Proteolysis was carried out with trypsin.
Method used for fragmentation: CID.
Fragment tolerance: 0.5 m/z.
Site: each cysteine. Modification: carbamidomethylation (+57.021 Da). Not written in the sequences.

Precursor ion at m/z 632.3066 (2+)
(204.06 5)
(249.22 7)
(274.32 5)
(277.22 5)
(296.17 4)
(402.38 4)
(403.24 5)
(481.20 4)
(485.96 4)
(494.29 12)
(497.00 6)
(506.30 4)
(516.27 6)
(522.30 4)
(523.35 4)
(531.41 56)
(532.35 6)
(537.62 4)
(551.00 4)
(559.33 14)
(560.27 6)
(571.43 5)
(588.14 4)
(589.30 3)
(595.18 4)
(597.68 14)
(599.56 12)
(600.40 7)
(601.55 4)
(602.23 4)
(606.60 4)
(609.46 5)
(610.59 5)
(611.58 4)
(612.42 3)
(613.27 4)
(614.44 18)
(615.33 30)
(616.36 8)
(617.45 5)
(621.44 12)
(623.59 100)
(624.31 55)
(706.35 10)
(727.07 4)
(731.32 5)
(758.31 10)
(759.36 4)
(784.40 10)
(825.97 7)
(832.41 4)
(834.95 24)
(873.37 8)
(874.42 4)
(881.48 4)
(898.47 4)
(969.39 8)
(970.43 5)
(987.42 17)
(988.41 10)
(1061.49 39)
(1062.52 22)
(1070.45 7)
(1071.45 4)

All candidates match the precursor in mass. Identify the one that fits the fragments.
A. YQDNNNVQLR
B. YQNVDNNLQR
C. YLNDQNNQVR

It is C, YLNDQNNQVR. Series b and y, matched ions: 1 for A, 2 for B and 10 for C.

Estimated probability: 0.99
Explained peaks:
- a2, 249.22
- y2, 274.32
- b2, 277.22
- y3, 402.38
- y8^2+, 494.29
- b4, 506.30
- y4, 516.27
- y5-NH3, 613.27
- p-H2O^2+, 623.59
- b6-NH3, 731.32
- y6, 758.31
- y6 M+1, 759.36
- y7, 873.37
- y7 M+1, 874.42
- y8-H2O, 969.39
- y8, 987.42
- y8 M+1, 988.41